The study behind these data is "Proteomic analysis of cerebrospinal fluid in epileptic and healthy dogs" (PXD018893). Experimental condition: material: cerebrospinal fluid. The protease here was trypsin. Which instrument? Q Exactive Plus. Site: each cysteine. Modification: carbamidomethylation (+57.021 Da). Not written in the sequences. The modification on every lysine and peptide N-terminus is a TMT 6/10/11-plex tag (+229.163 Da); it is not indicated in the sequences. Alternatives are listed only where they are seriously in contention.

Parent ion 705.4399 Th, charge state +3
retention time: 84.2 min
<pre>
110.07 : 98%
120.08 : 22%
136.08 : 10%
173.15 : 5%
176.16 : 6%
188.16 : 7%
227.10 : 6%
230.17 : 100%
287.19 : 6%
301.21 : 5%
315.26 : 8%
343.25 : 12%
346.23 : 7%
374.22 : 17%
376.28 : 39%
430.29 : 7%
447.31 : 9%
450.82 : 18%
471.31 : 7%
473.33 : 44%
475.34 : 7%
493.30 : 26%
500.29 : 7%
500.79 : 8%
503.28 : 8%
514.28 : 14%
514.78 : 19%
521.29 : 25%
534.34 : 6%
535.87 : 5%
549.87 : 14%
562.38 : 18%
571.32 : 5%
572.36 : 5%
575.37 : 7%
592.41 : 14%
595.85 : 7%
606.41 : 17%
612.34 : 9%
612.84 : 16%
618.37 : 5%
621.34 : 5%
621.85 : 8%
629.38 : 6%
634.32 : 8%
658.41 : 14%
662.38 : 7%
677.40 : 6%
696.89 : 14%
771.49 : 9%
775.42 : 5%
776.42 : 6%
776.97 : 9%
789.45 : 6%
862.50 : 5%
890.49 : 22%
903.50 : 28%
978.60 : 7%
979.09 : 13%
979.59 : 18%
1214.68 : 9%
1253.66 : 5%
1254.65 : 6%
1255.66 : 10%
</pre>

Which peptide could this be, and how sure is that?
1) LSLKPTLPEDSVK (prob. 99%)

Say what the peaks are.
m/z 376.28: y(1)
m/z 475.34: y(2)
m/z 562.38: y(3)
m/z 677.40: y(4)
m/z 903.50: y(6)
m/z 1214.68: y(9)
m/z 343.25: b(1)
m/z 430.29: b(2)
m/z 450.82: b(4)^2
m/z 549.87: b(6)^2
m/z 606.41: b(7)^2
m/z 776.97: b(10)^2
m/z 500.29: y(7)-NH3^2
m/z 315.26: a(1)
m/z 230.17: tag ion
m/z 500.79: y(7)-NH3^2 13C

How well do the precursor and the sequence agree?
Calc. m/z 705.4395, error +0.6 ppm.

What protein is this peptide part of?
Cadherin-2 (CDH2, A0A8C0SNQ2), residues 121 to 133.

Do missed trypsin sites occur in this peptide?
Zero.

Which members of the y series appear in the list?
y1, y2, y3, y4, y6 and y9.